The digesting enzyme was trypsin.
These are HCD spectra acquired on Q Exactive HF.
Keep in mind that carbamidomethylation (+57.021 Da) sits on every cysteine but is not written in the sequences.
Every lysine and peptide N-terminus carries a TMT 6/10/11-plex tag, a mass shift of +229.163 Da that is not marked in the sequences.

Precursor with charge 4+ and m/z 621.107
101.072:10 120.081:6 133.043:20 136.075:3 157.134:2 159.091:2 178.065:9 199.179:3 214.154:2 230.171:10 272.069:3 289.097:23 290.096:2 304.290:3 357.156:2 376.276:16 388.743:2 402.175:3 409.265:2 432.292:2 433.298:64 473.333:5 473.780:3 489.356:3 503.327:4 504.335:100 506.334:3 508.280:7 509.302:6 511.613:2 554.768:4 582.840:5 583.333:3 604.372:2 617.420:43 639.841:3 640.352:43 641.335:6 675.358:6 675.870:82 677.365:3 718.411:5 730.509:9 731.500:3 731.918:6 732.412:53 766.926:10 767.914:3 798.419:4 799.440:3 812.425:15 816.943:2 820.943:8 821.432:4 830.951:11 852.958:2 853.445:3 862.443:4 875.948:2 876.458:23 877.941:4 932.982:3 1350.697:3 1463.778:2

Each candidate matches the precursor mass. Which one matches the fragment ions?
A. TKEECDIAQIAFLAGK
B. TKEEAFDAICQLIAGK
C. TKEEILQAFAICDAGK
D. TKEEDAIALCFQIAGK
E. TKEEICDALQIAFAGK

Answer: B

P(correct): 99%
Matched peaks:
101.072 → immonium Q
120.081 → immonium F
133.043 → immonium C(cam)
230.171 → tag ion
289.097 → internal CQ
376.276 → y1
409.265 → b3++
433.298 → y2
473.780 → b4++
504.335 → y3
509.302 → b5++
582.840 → b6++
617.420 → y4
640.352 → b7++
675.870 → b8++
730.509 → y5
732.412 → b9++
812.425 → b10++
876.458 → b11++